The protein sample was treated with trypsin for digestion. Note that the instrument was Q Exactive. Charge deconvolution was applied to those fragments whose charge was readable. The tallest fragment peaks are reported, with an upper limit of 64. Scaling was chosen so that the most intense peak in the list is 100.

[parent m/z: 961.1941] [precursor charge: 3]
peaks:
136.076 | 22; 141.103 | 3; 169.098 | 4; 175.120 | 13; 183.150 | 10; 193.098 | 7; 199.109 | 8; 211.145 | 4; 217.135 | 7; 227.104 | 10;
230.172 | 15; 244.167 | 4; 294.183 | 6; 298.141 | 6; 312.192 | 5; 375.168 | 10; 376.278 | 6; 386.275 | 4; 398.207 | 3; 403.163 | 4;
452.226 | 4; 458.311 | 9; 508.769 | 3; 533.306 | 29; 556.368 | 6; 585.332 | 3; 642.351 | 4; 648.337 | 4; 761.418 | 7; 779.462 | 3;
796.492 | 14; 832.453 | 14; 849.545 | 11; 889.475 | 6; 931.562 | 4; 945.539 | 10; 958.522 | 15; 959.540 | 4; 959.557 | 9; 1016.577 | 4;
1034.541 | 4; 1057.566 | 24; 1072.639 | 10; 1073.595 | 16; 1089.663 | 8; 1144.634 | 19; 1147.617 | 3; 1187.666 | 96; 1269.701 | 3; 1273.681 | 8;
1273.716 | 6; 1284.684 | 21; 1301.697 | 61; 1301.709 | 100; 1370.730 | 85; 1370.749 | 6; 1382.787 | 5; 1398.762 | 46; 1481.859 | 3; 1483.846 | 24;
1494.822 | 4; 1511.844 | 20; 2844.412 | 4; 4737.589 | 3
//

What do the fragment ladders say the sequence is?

Precursor m/z 961.1941 at 3+ works out to 2880.560 Da neutral mass.

y series, read from the C-terminus, beginning at water plus a proton (19.018):
y1 175.120: +156.102 = R
y 533.306: +358.186 = a stretch of undetermined residues
y 648.337: +115.031 = D
y 761.418: +113.081 = L/I
y 832.453: +71.035 = A
y 945.539: +113.086 = L/I
y 1016.577: +71.038 = A
y 1073.595: +57.018 = G
y 1144.634: +71.039 = A
y 1273.681: +129.047 = E
y 1370.730: +97.049 = P
Beyond the last y ion, up to the whole peptide (MH+): 1510.84 = a stretch of undetermined residues

Beginning at a proton (1.007), read the b ions from the N-terminus:
b1 386.275: +385.268 = R with the terminal +229.16
b 796.492: +410.217 = a stretch of undetermined residues
b 959.557: +163.065 = Y
b 1072.639: +113.082 = L/I
b 1187.666: +115.027 = D
b 1301.709: +114.043 = N
b 1398.762: +97.053 = P
b 1511.844: +113.082 = L/I

The steps fix [TMT6plex]-R<gap 410.217>YLDNPLPEAGALALD<gap 358.186>R, where a mass stands for residues that they leave open. I and L are not distinguished.

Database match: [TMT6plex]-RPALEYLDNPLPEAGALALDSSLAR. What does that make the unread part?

PALE weighs 410.217, for the gap of 410.217.
SSLA weighs 358.185, for the gap of 358.186.
Calculated mass 2880.555 Da; observed 2880.560 Da.

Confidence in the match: 99%
Annotation:
m/z 175.12: y(1)
m/z 533.31: y(5)
m/z 648.34: y(6)
m/z 761.42: y(7)
m/z 832.45: y(8)
m/z 945.54: y(9)
m/z 1016.58: y(10)
m/z 1073.60: y(11)
m/z 1144.63: y(12)
m/z 1273.68: y(13)
m/z 1370.73: y(14)
m/z 386.28: b(1)
m/z 796.49: b(5)
m/z 959.56: b(6)
m/z 1072.64: b(7)
m/z 1187.67: b(8)
m/z 1301.71: b(9)
m/z 1398.76: b(10)
m/z 1511.84: b(11)
m/z 1034.54: y(20)-H2O++
m/z 779.46: b(5)-NH3
m/z 585.33: b(8)-H2O++
m/z 1284.68: b(9)-NH3
m/z 642.35: b(9)-H2O++
m/z 1494.82: b(11)-NH3
m/z 931.56: a(6)
m/z 1273.72: a(9)
m/z 1483.85: a(11)
m/z 141.10: int(PA-CO)
m/z 169.10: int(PA)
m/z 183.15: int(PL-CO)
m/z 199.11: int(PE-CO)
m/z 211.15: int(PL)
m/z 227.10: int(PE)
m/z 298.14: int(PEA)
m/z 136.08: imm. Y
m/z 230.17: whole tag